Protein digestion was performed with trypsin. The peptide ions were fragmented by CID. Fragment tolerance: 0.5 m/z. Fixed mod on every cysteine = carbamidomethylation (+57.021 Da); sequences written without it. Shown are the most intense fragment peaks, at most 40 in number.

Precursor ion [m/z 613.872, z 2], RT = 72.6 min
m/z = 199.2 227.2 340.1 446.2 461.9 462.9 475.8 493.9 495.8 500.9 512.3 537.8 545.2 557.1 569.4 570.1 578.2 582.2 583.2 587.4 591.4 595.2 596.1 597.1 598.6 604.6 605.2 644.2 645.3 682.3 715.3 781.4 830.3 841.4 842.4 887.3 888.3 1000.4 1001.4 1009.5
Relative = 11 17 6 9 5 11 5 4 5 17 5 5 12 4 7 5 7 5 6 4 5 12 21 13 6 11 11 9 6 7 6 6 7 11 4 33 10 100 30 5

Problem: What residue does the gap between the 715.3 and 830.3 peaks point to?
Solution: The observed gap, 115.0, agrees with the residue mass of aspartate (D), 115.0.

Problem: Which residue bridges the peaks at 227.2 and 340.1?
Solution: The interval measures 112.9 and matches leucine or isoleucine (L/I), residue mass 113.1.

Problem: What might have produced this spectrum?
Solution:
- IILGDAVVEVAK (99%)

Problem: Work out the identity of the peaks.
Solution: 446.2 -> y4, 545.2 -> y5, 644.2 -> y6, 715.3 -> y7, 830.3 -> y8, 887.3 -> y9, 1000.4 -> y10, 500.9 -> y10²⁺, 227.2 -> b2, 340.1 -> b3, 512.3 -> b5, 583.2 -> b6, 682.3 -> b7, 781.4 -> b8, 1009.5 -> b10, 199.2 -> a2, 604.6 -> precursor-H2O²⁺, 888.3 -> y9 M+1, 1001.4 -> y10 M+1

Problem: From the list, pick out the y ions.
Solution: y4, y5, y6, y7, y8, y9 and y10.

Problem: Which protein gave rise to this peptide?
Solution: Uncharacterized protein YnaE (ynaE, P76073), residues 19 to 30; it is shared, with other genes numbering 1.